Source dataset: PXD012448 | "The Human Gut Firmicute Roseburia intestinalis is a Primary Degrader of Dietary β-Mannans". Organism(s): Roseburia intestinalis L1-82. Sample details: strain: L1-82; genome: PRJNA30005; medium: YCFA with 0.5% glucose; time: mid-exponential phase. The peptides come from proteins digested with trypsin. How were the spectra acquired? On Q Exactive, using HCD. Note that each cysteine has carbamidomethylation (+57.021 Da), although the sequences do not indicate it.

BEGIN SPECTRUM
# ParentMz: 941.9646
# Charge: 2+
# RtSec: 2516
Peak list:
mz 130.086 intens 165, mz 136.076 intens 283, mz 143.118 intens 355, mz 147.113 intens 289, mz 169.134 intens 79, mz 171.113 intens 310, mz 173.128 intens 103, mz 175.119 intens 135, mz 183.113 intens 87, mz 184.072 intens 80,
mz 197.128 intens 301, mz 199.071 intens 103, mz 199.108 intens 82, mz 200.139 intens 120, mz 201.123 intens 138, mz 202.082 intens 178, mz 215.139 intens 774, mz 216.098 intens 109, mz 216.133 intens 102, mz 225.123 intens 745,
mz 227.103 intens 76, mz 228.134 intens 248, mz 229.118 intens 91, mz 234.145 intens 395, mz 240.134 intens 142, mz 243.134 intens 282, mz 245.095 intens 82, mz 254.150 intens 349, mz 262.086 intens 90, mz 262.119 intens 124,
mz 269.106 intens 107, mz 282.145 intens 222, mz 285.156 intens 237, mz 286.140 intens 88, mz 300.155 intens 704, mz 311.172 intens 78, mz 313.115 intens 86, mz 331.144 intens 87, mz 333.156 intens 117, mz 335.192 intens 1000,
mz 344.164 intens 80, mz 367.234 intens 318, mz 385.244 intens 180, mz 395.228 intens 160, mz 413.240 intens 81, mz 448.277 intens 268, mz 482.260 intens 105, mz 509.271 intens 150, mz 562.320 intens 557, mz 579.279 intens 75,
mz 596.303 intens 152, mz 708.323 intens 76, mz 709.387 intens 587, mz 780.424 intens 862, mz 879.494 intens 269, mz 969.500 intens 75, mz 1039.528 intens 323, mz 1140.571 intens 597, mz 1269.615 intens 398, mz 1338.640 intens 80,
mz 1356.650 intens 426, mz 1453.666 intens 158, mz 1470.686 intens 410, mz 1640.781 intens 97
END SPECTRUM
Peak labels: y1 = 147.11; y2 = 234.15; y3 = 335.19; y4 = 448.28; y5 = 562.32; y6 = 709.39; y7 = 780.42; y8 = 879.49; y9 = 1039.53; y10 = 1140.57; y11 = 1269.62; y12 = 1356.65; y13 = 1470.69; y15 = 1640.78; b2 = 243.13; b3 = 300.16; b4 = 413.24; y1-NH3 = 130.09; y2-H2O = 216.13; y12-H2O = 1338.64; y13-NH3 = 1453.67; b2-H2O = 225.12; b3-H2O = 282.15; b4-H2O = 395.23; b5-H2O = 509.27; b6-H2O = 596.30; a2 = 215.14; a4 = 385.24; int LG-CO = 143.12; int LG = 171.11; int NS-H2O = 184.07; int LN-CO = 200.14; int NS = 202.08; int LN = 228.13; int TC = 262.09; int FN = 262.12; int GLN = 285.16; int CVA = 331.14; int AFN = 333.16
Best candidate: ELGLNSETCVAFNITSK (firm)
Modified residues: only the fixed ones
Formula: C80H131N21O29S
Theoretical neutral mass: 1881.9142 Da
Intensity explained: 79%
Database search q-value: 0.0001
Protein match: Phosphoenolpyruvate carboxykinase (ATP) (pckA, C7GDF5)
Position in protein: 175-191
Observed mass: 1881.915 Da
Order not fixed by the main ion series: E1-L2